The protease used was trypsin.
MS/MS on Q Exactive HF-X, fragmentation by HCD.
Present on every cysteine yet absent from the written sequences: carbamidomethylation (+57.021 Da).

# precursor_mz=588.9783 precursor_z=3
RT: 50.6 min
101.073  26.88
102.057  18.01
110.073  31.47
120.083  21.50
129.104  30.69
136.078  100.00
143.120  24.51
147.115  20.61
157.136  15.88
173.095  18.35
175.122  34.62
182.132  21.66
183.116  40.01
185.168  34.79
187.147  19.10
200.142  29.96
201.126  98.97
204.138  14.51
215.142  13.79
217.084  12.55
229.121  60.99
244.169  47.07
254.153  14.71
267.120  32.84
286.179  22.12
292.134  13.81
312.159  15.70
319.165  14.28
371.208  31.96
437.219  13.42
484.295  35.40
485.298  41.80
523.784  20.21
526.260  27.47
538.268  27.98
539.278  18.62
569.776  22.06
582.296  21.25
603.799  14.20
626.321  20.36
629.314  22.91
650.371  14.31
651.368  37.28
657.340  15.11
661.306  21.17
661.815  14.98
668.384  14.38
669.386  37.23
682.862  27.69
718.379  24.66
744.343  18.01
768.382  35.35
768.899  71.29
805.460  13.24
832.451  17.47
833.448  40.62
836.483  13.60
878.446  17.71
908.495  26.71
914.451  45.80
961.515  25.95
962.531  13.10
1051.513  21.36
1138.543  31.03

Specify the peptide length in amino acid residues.
The peptide is 16 residues long.

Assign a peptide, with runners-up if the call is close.
1. VETALLSHGIDSYGFR (0.99)

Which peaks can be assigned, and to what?
102.057: immonium E
110.073: immonium H
120.083: immonium F
136.078: immonium Y
173.095: int TA
175.122: y1
201.126: a2
229.121: b2
286.179: int TAL
312.159: b3-H2O
526.260: y9(2+)
569.776: y10(2+)
626.321: y11(2+)
629.314: y5
682.862: y12(2+)
718.379: y13(2+)
744.343: y6
768.899: y14(2+)
908.495: b9
914.451: y8
1051.513: y9
1138.543: y10

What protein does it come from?
Ribonuclease Z (rnz, A0A1D2LRT5, Brochothrix thermosphacta), residues 133 to 148.

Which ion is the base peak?
Peak m/z 136.078 -> immonium Y: the immonium ion of tyrosine.

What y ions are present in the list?
y1, y5, y6, y8, y9, y10, y11, y12, y13 and y14.